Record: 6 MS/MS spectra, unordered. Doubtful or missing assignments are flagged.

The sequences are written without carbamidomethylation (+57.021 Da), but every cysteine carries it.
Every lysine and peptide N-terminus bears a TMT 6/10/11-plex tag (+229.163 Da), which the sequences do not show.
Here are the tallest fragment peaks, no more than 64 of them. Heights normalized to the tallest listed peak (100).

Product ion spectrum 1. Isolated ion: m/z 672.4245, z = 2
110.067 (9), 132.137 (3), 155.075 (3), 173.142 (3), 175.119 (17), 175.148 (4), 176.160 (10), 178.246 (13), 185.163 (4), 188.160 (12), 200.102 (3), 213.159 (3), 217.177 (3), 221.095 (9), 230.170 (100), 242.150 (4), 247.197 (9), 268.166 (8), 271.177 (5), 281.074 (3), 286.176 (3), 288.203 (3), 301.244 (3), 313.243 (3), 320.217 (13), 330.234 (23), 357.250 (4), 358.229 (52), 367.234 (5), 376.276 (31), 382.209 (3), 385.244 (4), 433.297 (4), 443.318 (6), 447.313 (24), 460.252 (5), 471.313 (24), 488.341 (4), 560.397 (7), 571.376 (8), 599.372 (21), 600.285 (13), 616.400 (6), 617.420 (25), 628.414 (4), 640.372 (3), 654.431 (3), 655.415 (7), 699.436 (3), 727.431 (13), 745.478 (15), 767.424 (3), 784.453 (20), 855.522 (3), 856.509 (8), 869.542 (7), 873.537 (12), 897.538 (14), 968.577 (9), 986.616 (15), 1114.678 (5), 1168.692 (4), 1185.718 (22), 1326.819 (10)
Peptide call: QLQQGLAK [confident]
Annotated peaks: 230.170 is tag ion, 242.150 is int. LQ, 330.234 is a1, 358.229 is b1, 376.276 is y1, 443.318 is a2, 447.313 is y2, 471.313 is b2, 560.397 is y3, 571.376 is a3, 599.372 is b3, 617.420 is y4, 699.436 is a4, 727.431 is b4, 745.478 is y5, 767.424 is b5-NH3, 784.453 is b5, 856.509 is y6-NH3, 869.542 is a6, 873.537 is y6, 897.538 is b6, 968.577 is b7, 986.616 is y7

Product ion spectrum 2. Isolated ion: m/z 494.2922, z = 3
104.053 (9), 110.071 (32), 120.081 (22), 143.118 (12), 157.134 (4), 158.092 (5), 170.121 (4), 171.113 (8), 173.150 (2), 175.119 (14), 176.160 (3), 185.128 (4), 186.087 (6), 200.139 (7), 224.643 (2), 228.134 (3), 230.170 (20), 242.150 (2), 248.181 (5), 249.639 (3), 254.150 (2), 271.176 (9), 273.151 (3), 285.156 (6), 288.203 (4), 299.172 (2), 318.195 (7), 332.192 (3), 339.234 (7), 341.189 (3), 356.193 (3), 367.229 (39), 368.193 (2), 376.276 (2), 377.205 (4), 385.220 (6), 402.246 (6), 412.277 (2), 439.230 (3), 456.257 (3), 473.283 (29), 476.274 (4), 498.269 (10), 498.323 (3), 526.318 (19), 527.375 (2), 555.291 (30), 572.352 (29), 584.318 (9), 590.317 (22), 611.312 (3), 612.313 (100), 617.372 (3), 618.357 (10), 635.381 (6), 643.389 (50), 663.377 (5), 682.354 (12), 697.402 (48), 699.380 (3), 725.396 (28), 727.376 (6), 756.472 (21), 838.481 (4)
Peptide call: HMGGILAVANIR [confident]
Annotated peaks: 104.053 is immonium M, 110.071 is immonium H, 143.118 is int. GI-CO, 157.134 is int. LA-CO, 158.092 is y1-NH3, 171.113 is int. GI, 175.119 is y1, 185.128 is int. LA, 186.087 is int. AN, 200.139 is int. NI-CO, 228.134 is int. NI, 230.170 is tag ion, 242.150 is int. AVA, 249.639 is b2++, 271.176 is y2-NH3, 285.156 is int. VAN, 288.203 is y2, 299.172 is int. ANI, 339.234 is a1, 356.193 is int. AVAN, 367.229 is b1, 385.220 is y3-NH3, 402.246 is y3, 456.257 is y4-NH3, 473.283 is y4, 498.269 is b2, 555.291 is b3, 572.352 is y5, 584.318 is a4, 612.313 is b4, 643.389 is y6, 697.402 is a5, 725.396 is b5, 756.472 is y7, 838.481 is b6

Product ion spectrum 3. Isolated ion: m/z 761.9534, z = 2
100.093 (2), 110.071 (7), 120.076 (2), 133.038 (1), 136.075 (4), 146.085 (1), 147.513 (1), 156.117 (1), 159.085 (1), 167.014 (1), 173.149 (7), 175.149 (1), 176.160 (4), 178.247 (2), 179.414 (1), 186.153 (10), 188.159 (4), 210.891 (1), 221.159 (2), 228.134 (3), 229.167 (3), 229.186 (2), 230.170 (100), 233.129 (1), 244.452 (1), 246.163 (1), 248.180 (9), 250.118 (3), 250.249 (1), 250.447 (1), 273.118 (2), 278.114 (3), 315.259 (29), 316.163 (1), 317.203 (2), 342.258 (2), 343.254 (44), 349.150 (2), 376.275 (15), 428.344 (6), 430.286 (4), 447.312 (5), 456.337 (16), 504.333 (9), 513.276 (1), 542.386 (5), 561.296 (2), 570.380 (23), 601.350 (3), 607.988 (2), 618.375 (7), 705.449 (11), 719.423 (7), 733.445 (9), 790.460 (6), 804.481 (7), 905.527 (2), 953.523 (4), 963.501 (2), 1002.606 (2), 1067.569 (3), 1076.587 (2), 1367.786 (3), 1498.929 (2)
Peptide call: LINYATNGAK [confident]
Annotated peaks: 136.075 is immonium Y, 228.134 is int. IN, 230.170 is tag ion, 250.118 is int. NY-CO, 273.118 is int. TNG, 278.114 is int. NY, 315.259 is a1, 343.254 is b1, 349.150 is int. NYA, 376.275 is y1, 428.344 is a2, 430.286 is y2-NH3, 447.312 is y2, 456.337 is b2, 504.333 is y3, 542.386 is a3, 570.380 is b3, 601.350 is y4-NH3, 618.375 is y4, 705.449 is a4, 719.423 is y5, 733.445 is b4, 790.460 is y6, 804.481 is b5, 905.527 is b6, 953.523 is y7, 1067.569 is y8, 1076.587 is b8

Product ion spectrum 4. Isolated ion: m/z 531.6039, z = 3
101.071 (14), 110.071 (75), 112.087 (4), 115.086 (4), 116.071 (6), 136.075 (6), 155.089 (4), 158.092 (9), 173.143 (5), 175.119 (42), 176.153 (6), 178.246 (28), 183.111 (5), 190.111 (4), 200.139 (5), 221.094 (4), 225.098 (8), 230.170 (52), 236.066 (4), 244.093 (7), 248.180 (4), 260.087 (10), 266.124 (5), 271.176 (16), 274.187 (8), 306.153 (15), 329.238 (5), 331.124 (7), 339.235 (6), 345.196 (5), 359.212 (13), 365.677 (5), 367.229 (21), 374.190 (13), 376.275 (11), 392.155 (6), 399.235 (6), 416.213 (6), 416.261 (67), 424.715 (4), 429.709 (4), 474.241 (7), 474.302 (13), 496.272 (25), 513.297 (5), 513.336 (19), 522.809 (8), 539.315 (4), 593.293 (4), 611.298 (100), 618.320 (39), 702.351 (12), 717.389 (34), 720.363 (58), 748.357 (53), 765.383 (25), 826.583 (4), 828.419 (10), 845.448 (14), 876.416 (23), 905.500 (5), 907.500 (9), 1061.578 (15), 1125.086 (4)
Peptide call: HEDHQVSDGALR [confident]
Annotated peaks: 101.071 is immonium Q, 110.071 is immonium H, 112.087 is immonium R-NH3, 158.092 is y1-NH3, 175.119 is y1, 230.170 is tag ion, 244.093 is int. DGA, 260.087 is int. SDG, 266.124 is int. HQ, 271.176 is y2-NH3, 306.153 is b3++, 331.124 is int. SDGA, 339.235 is a1, 365.677 is b4-H2O++, 367.229 is b1, 399.235 is y4-NH3, 416.261 is y4, 429.709 is b5-H2O++, 496.272 is b2, 593.293 is b3-H2O, 611.298 is b3, 618.320 is y6, 717.389 is y7, 720.363 is a4, 748.357 is b4, 828.419 is y8-NH3, 845.448 is y8, 876.416 is b5

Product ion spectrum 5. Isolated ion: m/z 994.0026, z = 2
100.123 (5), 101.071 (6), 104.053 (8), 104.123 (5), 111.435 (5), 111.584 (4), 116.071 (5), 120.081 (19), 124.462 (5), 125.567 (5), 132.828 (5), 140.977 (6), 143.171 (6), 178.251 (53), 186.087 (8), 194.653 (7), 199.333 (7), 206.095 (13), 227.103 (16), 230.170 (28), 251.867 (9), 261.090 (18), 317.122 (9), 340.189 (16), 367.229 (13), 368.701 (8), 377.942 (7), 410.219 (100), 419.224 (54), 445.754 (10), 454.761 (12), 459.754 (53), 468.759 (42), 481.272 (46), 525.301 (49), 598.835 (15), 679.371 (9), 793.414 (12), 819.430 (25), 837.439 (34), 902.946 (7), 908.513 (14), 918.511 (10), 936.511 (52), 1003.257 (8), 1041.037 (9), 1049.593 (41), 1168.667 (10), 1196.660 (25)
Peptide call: HNPTGTVLFMGQVMEP [confident]
Annotated peaks: 101.071 is immonium Q, 104.053 is immonium M, 116.071 is y1, 120.081 is immonium F, 227.103 is y2-H2O, 230.170 is tag ion, 367.229 is b1, 481.272 is b2, 525.301 is b8++, 598.835 is b9++, 679.371 is b4, 819.430 is b6-H2O, 837.439 is b6, 908.513 is a7, 936.511 is b7, 1049.593 is b8, 1168.667 is a9, 1196.660 is b9

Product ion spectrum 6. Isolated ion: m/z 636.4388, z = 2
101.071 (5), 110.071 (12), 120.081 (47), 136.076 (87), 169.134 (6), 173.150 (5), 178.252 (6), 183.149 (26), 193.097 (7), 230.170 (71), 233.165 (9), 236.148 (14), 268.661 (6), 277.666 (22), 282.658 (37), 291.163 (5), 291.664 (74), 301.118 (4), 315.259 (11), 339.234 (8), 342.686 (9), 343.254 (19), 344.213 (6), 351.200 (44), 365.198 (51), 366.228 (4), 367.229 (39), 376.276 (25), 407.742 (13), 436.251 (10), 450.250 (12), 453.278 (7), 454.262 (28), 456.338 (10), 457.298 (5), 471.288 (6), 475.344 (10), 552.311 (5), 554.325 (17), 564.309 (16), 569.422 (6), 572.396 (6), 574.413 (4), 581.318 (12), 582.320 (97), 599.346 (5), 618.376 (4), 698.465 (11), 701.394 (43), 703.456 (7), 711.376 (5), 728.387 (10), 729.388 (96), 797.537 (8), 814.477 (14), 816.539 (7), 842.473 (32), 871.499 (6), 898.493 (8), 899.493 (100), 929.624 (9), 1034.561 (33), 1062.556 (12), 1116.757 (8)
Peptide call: ILLEVVK [leaning]; LLLEVVK [doubtful]
Annotated peaks for the first candidate: 230.170 is tag ion, 315.259 is a1, 343.254 is b1, 376.276 is y1, 456.338 is b2, 475.344 is y2, 569.422 is b3, 574.413 is y3, 698.465 is b4, 703.456 is y4, 797.537 is b5, 816.539 is y5, 929.624 is y6

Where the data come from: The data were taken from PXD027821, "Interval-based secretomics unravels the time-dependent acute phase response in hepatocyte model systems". The sample originates from Homo sapiens. The study measures time-resolved protein secretion of the hepatocyte cell lines HepG2 and HepaRG after acute-phase stimulation with IL1b or IL6, using short serum-free collection windows over several days. It also tests ADAM and matrix metalloprotease inhibitors, such as TAPI-0, for their effect on cell surface shedding. Samples were multiplexed with TMT labels. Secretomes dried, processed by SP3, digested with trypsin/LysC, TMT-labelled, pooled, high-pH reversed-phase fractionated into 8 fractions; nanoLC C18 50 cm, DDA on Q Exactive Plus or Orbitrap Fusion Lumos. The enzyme used for digestion was trypsin.